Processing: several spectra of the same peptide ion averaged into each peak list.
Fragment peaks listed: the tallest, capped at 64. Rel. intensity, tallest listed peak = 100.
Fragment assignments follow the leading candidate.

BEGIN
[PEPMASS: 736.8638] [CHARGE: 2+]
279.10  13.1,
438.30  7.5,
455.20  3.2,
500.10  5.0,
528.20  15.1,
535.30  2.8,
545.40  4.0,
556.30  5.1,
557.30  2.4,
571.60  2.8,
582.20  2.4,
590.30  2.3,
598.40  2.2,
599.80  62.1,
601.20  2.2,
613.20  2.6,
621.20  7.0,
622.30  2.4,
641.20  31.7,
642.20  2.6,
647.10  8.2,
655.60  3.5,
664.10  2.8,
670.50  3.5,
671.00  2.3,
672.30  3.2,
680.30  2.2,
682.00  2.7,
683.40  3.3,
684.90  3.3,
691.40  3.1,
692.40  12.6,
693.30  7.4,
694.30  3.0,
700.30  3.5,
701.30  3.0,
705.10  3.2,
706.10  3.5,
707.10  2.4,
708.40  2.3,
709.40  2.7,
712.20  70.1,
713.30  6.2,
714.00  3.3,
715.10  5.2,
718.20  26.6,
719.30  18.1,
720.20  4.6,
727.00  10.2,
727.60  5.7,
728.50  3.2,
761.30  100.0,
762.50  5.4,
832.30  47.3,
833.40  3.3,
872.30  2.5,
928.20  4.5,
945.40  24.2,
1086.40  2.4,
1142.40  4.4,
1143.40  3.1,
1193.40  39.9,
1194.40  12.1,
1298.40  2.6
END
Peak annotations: 535.30 y4, 664.10 y5, 761.30 y6, 832.30 y7, 945.40 y8, 599.80 y11²⁺, 528.20 b5, 641.20 b6, 712.20 b7, 1298.40 b12, 647.10 y5-NH3, 500.10 a5, 642.20 b6 13C, 713.30 b7 13C, 833.40 y7 13C
Assignment: Q[Gln->pyro-Glu]YPGVLAPETC[Carbamidomethyl]VR 99%
Formula: C65H101N17O20S; Intensity explained: 58%; Bond coverage: 7 of 12; Residues the ladder does not order: Q1-Y2, P3-V5, T10-V12

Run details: Sampled organism(s): Rattus norvegicus. Fragmented using CID. Expect fragment mass errors of up to 0.5 m/z.